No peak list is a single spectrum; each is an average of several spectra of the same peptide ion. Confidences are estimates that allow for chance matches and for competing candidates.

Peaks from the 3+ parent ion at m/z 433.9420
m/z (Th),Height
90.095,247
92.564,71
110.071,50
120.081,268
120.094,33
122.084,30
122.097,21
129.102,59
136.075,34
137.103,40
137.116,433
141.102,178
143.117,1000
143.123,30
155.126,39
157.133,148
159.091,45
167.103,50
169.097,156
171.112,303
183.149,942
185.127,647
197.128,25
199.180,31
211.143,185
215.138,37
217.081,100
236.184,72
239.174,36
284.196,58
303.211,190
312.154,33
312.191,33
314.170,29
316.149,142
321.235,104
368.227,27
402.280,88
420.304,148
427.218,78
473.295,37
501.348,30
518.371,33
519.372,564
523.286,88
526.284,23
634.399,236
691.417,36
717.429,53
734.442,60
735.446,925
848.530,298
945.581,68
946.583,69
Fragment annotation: y(1) +R[+10.0083] (185.127), y(2) +K[+8.0142] (321.235), y(3) +V (420.304), y(4) +V (519.372), y(5) +D (634.399), y(6) +T (735.446), y(6)(2+) (368.227), y(7) +I (848.530), y(8) +P (945.581), y(8)(2+) (473.295), b(2) +GL (171.112), b(3) +L (284.196), y(6)-H2O (717.429), a(2) (143.117), internal-AP-CO (141.102), internal-AP (169.097), internal-PI-CO (183.149), internal-IT-H2O (197.128), internal-PI (211.143), internal-IT (215.138), internal-TD (217.081), internal-VK[+8.0142] (236.184), internal-PIT (312.191), internal-DVV (314.170), internal-TDV (316.149), internal-PITD (427.218), internal-PITDV (526.284), y(8) iso1 (946.583)
Suggested sequence: GLLAPITDVVK[+8.0142]R[+10.0083]
How sure: 99%
Chemical formula: C46[13C]12H104N10[15N]6O16
Share of listed intensity explained: 75%
Bonds covered: 10 of 11
Protein's organism: Escherichia coli
Residues the ladder does not order: G1-L2

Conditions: Sample source (organism): Escherichia coli. Ions fragmented via HCD.